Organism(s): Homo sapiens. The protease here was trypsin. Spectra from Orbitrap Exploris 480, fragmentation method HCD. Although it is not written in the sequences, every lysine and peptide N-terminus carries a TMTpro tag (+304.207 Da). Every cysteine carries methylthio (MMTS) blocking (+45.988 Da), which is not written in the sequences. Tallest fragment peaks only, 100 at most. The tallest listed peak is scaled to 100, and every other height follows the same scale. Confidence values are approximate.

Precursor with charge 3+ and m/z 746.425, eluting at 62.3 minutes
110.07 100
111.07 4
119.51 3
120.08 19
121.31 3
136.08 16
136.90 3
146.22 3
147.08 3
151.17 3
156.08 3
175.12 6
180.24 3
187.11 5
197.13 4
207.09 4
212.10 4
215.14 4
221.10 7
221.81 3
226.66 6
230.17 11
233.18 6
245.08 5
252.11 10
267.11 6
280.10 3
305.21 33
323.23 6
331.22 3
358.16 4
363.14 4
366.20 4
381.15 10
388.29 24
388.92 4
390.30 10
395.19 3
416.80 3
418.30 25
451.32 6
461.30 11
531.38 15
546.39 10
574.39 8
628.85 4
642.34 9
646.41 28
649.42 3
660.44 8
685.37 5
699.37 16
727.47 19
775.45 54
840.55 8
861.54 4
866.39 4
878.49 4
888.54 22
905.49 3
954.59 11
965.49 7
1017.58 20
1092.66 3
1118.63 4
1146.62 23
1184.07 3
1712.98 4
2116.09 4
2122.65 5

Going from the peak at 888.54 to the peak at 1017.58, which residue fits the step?
A difference of 129.04 is observed; it matches glutamate (E), residue mass 129.04.

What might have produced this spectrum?
ILDEIEEHNIKIY [very strong, 99%]

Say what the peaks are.
727.47 [y3], 840.55 [y4], 954.59 [y5], 418.30 [b1], 531.38 [b2], 646.41 [b3], 775.45 [b4], 888.54 [b5], 1017.58 [b6], 1146.62 [b7], 642.34 [b8++], 699.37 [b9++], 390.30 [a1], 1118.63 [a7], 245.08 [int DE], 252.11 [int HN], 267.11 [int EH], 358.16 [int LDE], 363.14 [int EHN-H2O], 381.15 [int EHN], 546.39 [int IK], 660.44 [int NIK], 110.07 [imm(H)], 136.08 [imm(Y)], 305.21 [cleaved tag]